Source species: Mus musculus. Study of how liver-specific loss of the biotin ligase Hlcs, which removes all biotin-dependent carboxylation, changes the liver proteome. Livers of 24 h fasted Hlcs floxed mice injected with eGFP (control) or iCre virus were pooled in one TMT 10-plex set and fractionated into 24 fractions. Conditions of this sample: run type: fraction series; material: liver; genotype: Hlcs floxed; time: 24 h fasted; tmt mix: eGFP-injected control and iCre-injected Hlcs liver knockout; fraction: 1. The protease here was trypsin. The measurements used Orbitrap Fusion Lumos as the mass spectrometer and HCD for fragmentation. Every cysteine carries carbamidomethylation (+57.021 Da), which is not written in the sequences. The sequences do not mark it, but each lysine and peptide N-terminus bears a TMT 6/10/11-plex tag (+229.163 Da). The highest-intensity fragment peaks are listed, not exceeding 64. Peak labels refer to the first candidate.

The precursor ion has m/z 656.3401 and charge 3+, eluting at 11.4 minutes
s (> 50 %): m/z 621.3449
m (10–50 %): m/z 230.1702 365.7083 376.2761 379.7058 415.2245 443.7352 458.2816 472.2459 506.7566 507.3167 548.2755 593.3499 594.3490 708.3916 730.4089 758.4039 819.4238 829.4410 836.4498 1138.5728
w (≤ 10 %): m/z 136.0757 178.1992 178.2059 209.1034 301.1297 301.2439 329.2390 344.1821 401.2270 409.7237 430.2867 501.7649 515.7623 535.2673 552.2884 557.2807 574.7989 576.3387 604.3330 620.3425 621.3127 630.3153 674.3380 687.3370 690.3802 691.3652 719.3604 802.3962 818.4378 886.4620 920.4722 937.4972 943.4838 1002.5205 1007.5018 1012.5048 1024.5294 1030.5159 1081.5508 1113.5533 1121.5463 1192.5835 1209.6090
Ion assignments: b3 621.34, b2 458.28, b4^2+ 379.71, y4 708.39, y3 594.35, y1 376.28, b4 758.40, y2 507.32, b7^2+ 472.25, b6^2+ 443.74, tag ion 230.17, a3 593.35, y5-17 819.42, b8-18^2+ 506.76, b5^2+ 415.22, a4 730.41, y9 1138.57, y5 836.45, b5 829.44, b8^2+ 515.76, y4-17 691.37, y6 937.50, b7 943.48, b9-18^2+ 557.28, b1 329.24, y10 1209.61, y9-17 1121.55, b6 886.46, y8 1081.55, y7 1024.53, a2 430.29, b10-18^2+ 621.31, a1 301.24, b8-18 1012.50, a8 1002.52, y10-17 1192.58, b11^2+ 687.34, b10^2+ 630.32, b9-18 1113.55, b8 1030.52, y5-18 818.44, y4-18 690.38, y3-18 576.34, y6-17 920.47, Imm-Y 136.08, int(HA) 209.10, y5-18^2+ 409.72, int(YH) 301.13, y7-17 1007.50
Interpretation: VEYHAGGSTQNSMK
Confidence: 99%
Modified residues: only the fixed ones | Formula: C78[13C]8H137N21[15N]2O27S | Error: +0.0 ppm | Intensity explained: 89% | From protein: Adenosine kinase (Adk, P55264) | Position in protein: 74-87 | Organism: Mus musculus | Observed mass: 1965.998 Da